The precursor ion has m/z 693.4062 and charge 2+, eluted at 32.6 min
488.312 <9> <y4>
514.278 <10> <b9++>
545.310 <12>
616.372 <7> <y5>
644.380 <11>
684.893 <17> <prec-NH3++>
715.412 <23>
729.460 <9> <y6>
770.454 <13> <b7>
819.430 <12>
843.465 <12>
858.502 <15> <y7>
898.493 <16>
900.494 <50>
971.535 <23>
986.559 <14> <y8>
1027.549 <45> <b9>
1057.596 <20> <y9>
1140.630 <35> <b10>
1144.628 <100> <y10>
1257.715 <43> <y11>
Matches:
#1 KLSAQELQELVK - 99%
Modified residues: none
Elemental formula: C61H108N16O20
Calculated monoisotopic mass: 1384.7926 Da
Mass error: +3.8 ppm
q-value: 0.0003
Precursor neutral mass: 1384.798 Da
Residues the ladder does not order: V11-K12

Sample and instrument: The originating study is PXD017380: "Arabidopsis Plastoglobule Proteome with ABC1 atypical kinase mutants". Organism: Arabidopsis thaliana. The digesting enzyme was trypsin. The instrument was Q Exactive.